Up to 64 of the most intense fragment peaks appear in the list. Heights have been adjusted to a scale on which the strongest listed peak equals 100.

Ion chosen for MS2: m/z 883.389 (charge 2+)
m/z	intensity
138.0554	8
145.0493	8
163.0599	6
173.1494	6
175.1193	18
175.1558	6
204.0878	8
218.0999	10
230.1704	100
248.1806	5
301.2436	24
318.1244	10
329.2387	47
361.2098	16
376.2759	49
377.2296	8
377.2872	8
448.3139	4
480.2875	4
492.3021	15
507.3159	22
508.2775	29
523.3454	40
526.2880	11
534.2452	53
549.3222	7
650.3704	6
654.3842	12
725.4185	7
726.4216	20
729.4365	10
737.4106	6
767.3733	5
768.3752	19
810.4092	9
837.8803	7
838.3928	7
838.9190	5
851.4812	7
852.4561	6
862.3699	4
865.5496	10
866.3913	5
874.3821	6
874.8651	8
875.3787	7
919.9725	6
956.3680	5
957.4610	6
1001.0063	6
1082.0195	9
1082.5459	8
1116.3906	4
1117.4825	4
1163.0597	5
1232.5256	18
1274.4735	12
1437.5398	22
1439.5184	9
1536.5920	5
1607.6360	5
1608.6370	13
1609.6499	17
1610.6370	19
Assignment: (tmt)-VYGTC(cam)FC(cam)DQAC(cam)R - firm
PTMs: a TMT 6/10/11-plex tag on the N-terminus, carbamidomethylation on C5, carbamidomethylation on C7 and carbamidomethylation on C11 | Intensity explained: 43% | Bond coverage: 9 of 11 | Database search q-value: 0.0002 | Source protein: Similar to RPE-spondin (Predicted) (Sbspon, A6JFC0) | Location: 46-57 | Species: Rattus norvegicus | Precursor neutral mass: 1764.763 Da
Peaks accounted for:
138.0554	8	?
145.0493	8	?
163.0599	6	?
173.1494	6	?
175.1193	18	y1
175.1558	6	?
204.0878	8	?
218.0999	10	?
230.1704	100	cleaved tag
248.1806	5	?
301.2436	24	a1
318.1244	10	y2-NH3
329.2387	47	b1
361.2098	16	?
376.2759	49	?
377.2296	8	?
377.2872	8	?
448.3139	4	?
480.2875	4	?
492.3021	15	b2
507.3159	22	?
508.2775	29	?
523.3454	40	?
526.2880	11	?
534.2452	53	y4
549.3222	7	b3
650.3704	6	b4
654.3842	12	?
725.4185	7	?
726.4216	20	?
729.4365	10	?
737.4106	6	?
767.3733	5	?
768.3752	19	?
810.4092	9	b5
837.8803	7	?
838.3928	7	?
838.9190	5	?
851.4812	7	?
852.4561	6	?
862.3699	4	?
865.5496	10	?
866.3913	5	?
874.3821	6	p-H2O(2+)
874.8651	8	p-NH3(2+)
875.3787	7	?
919.9725	6	?
956.3680	5	y7
957.4610	6	b6
1001.0063	6	?
1082.0195	9	?
1082.5459	8	?
1116.3906	4	y8
1117.4825	4	b7
1163.0597	5	?
1232.5256	18	b8
1274.4735	12	y10
1437.5398	22	y11
1439.5184	9	?
1536.5920	5	?
1607.6360	5	?
1608.6370	13	?
1609.6499	17	?
1610.6370	19	?

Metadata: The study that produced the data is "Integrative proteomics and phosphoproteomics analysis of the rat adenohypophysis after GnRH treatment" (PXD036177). The sample under study is from Rattus norvegicus. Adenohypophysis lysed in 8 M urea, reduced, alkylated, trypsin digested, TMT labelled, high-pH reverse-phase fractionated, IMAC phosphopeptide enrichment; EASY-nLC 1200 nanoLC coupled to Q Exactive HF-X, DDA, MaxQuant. Sample details: material: adenohypophysis; multiplexed conditions: negative control and GnRH (gonadorelin) treated. Peptides were produced with trypsin as the protease. Peptides were fragmented with HCD.